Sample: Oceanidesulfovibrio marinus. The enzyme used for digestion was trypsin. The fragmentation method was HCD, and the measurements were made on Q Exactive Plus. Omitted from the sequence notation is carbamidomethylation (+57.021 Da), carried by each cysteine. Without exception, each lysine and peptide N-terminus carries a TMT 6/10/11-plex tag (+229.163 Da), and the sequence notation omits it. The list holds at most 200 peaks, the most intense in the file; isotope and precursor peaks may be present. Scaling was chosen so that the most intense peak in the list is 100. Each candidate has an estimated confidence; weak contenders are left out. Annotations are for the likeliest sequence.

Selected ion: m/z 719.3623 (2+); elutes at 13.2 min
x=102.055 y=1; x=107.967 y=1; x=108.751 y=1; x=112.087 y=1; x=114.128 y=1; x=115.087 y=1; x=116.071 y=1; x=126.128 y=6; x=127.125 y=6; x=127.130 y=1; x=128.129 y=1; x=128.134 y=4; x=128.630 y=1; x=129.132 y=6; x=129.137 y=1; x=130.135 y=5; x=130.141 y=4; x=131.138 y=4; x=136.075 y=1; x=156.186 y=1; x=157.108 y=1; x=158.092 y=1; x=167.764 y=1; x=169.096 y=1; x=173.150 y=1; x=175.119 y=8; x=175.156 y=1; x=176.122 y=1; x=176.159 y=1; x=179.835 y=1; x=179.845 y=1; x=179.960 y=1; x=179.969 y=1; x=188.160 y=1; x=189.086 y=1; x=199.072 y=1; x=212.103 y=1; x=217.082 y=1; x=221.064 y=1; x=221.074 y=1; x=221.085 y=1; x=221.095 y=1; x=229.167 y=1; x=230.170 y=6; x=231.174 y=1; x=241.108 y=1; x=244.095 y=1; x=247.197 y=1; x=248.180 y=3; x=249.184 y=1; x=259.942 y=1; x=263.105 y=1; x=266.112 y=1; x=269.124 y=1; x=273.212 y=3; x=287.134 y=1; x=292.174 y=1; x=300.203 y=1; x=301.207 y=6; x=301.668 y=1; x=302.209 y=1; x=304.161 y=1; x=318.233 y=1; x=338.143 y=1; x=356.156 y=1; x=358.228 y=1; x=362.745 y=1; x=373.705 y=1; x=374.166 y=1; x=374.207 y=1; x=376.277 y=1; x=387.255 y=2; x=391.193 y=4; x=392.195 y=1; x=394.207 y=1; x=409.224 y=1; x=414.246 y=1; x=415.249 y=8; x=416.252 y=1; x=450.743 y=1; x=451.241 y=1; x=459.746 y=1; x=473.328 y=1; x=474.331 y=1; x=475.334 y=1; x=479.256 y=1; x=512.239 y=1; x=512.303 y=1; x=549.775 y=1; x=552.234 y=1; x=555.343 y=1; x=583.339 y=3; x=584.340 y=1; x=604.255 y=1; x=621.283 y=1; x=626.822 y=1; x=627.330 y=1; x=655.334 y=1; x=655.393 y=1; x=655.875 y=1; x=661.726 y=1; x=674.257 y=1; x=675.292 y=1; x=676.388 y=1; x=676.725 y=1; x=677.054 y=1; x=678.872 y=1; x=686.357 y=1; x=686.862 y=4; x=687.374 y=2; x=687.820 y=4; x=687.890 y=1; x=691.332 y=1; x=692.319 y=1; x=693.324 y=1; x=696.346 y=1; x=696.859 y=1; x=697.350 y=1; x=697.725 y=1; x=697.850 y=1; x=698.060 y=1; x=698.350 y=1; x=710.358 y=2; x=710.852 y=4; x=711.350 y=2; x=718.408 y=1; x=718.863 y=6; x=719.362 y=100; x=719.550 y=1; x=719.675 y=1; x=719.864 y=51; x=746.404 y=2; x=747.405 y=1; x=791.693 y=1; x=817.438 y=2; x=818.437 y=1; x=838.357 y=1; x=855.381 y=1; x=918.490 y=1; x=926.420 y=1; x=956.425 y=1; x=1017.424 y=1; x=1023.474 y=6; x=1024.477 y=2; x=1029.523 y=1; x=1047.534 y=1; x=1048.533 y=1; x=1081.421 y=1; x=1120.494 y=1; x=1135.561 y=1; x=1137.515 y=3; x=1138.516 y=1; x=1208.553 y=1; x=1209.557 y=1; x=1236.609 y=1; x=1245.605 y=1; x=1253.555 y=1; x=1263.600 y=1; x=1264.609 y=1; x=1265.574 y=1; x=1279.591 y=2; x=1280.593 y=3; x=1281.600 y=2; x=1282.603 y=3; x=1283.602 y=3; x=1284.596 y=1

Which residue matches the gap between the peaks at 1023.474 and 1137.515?
The two peaks differ by 114.041; this matches asparagine (N), residue mass 114.043.

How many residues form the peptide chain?
11 residues long.

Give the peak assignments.
102.055: imm(E), 112.087: imm(R-NH3), 126.128: tag reporter, 127.125: tag reporter, 127.130: tag reporter, 128.129: tag reporter, 128.134: tag reporter, 129.132: tag reporter, 129.137: tag reporter, 130.135: tag reporter, 130.141: tag reporter, 131.138: tag reporter, 136.075: imm(Y), 157.108: y(1)-H2O, 158.092: y(1)-NH3, 169.096: internal PA, 175.119: y(1), 176.122: y(1) isotope, 189.086: internal ES-CO, 199.072: internal ES-H2O, 212.103: internal NP, 217.082: internal ES, 230.170: cleaved tag, 231.174: cleaved tag isotope, 273.212: a(1), 287.134: y(2)-NH3, 301.207: b(1), 302.209: b(1) isotope, 304.161: y(2), 374.166: y(3)-NH3, 387.255: a(2), 391.193: y(3), 392.195: y(3) isotope, 415.249: b(2), 416.252: b(2) isotope, 512.239: y(9)++, 512.303: b(3), 555.343: a(4), 583.339: b(4), 584.340: b(4) isotope, 604.255: y(5)-NH3, 621.283: y(5), 675.292: y(6)-NH3, 692.319: y(6), 693.324: y(6) isotope, 710.358: precursor-H2O++, 710.852: precursor-NH3++, 711.350: precursor-NH3++ isotope, 718.408: a(5), 719.362: precursor++, 719.864: precursor++ isotope, 746.404: b(5), 747.405: b(5) isotope, 817.438: b(6), 818.437: b(6) isotope, 838.357: y(7)-NH3, 855.381: y(7), 918.490: b(7), 926.420: y(8), 1023.474: y(9), 1024.477: y(9) isotope, 1029.523: b(8)-H2O, 1047.534: b(8), 1048.533: b(8) isotope, 1120.494: y(10)-NH3, 1137.515: y(10), 1138.516: y(10) isotope, 1263.600: b(10), 1264.609: b(10) isotope

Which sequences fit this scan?
ANPAYATESER
Match confidence: 0.99